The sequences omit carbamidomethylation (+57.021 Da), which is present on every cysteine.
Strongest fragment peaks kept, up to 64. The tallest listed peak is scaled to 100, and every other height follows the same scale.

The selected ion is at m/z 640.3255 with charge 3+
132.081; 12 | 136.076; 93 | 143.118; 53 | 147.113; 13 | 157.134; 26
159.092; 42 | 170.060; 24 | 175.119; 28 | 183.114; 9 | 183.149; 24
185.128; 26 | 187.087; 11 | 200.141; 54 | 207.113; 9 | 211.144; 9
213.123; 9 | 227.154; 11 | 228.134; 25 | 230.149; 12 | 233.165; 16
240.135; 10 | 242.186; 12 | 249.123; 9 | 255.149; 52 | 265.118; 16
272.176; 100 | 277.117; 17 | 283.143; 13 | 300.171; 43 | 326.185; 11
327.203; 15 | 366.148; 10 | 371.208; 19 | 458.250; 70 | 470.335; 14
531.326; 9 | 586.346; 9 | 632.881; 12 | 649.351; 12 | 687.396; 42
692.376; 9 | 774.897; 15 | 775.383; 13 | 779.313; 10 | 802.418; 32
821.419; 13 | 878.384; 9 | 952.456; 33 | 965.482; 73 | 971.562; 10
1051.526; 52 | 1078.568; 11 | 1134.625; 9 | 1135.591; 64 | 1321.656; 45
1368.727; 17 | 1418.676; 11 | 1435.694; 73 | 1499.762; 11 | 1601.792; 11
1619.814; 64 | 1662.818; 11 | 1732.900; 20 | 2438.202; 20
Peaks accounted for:
272.176 a2
136.076 Imm-Y
1435.694 y12
965.482 y7
458.250 y3
1619.814 y14
1135.591 y9
200.141 int(IN-28)
1321.656 y11
300.171 b2
687.396 y5
159.092 Imm-W
802.418 y6
175.119 y1
185.128 int(LA)
157.134 int(LA-28)
228.134 int(IN)
1732.900 y15
371.208 b3
327.203 int(TKP)
774.897 y13^2
230.149 int(TK)
1078.568 y8
1418.676 y12-17
586.346 y4
Peptide: WLAINGEGIYDTKPWR (very likely, 90%)
Modifications: none
Calculated mass: 1917.9737 Da
Error: -9.9 ppm
Bonds covered: 13 of 15
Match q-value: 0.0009
Protein match: alpha-L-fucosidase (NEMVEDRAFT_v1g198796, A7RLD1)
Species: Nematostella vectensis
Precursor neutral mass: 1917.955 Da

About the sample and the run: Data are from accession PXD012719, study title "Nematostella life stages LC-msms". Sample origin: Nematostella vectensis. Proteins were proteolysed with trypsin. Recorded on Q Exactive. The peak lists were processed by MaxQuant, which moves fragments of known charge to their 1+ m/z.